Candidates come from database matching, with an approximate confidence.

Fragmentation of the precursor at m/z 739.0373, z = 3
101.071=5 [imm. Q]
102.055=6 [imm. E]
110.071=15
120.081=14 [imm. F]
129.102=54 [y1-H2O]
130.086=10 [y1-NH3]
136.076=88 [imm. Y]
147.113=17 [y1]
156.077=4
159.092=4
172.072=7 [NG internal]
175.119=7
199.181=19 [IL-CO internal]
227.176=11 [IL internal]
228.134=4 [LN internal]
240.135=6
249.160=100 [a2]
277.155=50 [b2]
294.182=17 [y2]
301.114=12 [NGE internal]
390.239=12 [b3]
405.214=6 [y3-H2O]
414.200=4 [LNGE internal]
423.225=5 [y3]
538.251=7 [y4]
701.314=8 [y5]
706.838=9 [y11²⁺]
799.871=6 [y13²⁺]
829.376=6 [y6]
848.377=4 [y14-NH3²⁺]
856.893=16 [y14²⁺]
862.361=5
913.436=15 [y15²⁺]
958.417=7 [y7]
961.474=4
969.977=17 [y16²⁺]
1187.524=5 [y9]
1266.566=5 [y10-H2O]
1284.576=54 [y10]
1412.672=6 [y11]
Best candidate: YILLNGEKPTQEQYDEFK - 99%
Modifications: none
Calculated monoisotopic mass: 2214.0845 Da
Error: +2.5 ppm
Share of listed intensity explained: 93%
Cleavages seen: 14 of 17
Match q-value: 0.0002
Measured neutral mass: 2214.090 Da
Termini: one end was not made by the enzyme
Residues the ladder does not order: Y1-I2, G6-E7, T10-Q11

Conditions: Peptides were produced with trypsin as the protease. The fragmentation method was HCD.